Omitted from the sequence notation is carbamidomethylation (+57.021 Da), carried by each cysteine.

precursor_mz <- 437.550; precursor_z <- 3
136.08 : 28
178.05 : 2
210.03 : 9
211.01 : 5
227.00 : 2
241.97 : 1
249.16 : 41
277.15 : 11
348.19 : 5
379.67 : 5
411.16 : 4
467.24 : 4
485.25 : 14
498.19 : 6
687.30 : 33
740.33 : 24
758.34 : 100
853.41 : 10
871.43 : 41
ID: YLYLASN[Deamidated]HSNK - 95%
Modifications: deamidation on N7 | Intensity explained: 93% | Bonds covered: 6 of 10 | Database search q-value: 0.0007 | Source protein: Amine oxidase [copper-containing] 3 (AOC3, Q16853) | Protein positions: 586-596
Interpreted peaks: y3 +SNK (348.19); y4 +H (485.25); y6 +SN[Deamidated] (687.30); y7 +A (758.34); y7++ (379.67); y8 +L (871.43); b2 +YL (277.15); y4-H2O (467.24); y7-H2O (740.33); y8-H2O (853.41); a2 (249.16); int. ASN[Deamidated]H (411.16); imm(Y) (136.08)

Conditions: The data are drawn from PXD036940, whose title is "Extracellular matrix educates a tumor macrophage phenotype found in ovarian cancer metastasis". Sample from Homo sapiens. The sample: clinical group: ovarian cancer metastasis; extract: ECM enrichment, urea solubilization, trypsin digest. Proteins were cut into peptides with trypsin. Instrument for these spectra: Q Exactive.